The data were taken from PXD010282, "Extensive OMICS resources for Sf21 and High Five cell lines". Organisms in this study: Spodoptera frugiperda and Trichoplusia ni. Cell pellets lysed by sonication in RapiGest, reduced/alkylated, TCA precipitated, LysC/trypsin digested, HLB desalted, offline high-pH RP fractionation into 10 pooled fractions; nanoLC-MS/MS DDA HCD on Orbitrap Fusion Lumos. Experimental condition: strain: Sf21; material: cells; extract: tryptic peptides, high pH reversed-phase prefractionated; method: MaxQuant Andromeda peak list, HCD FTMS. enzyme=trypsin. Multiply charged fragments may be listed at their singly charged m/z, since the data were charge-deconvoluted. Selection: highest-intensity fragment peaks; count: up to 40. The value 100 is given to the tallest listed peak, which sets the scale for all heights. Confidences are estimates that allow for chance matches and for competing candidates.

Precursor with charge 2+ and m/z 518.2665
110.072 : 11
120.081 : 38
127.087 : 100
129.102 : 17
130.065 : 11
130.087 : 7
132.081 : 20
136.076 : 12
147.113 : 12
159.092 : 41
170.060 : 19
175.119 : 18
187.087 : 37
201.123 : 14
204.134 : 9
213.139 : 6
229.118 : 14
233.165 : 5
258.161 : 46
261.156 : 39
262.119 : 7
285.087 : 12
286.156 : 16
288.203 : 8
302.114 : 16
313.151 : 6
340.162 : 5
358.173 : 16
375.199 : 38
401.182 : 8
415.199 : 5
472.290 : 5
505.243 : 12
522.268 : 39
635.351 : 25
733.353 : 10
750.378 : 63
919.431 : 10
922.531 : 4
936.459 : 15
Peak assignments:
mz,ion
147.113,y1 +K
204.134,y2 +G
261.156,y3 +G
375.199,y4 +N
522.268,y5 +F
635.351,y6 +I
750.378,y7 +D
936.459,y8 +W
286.156,b2 +VW
401.182,b3 +D
129.102,y1-18
130.087,y1-17
358.173,y4-17
505.243,y5-17
733.353,y7-17
919.431,y8-17
258.161,a2
201.123,internal-DI-28
229.118,internal-DI
262.119,internal-FN
302.114,internal-WD
415.199,internal-WDI
120.081,Imm-F
159.092,Imm-W
Peptide candidates:
  VWDIFNGGK (almost certain)
Mods: none
Formula: C49H70N12O13
Theoretical neutral mass: 1034.5185 Da
Error: -0.1 ppm
Share of listed intensity explained: 65%
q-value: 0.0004
Measured neutral mass: 1034.518 Da
Order not shown by the fragments: none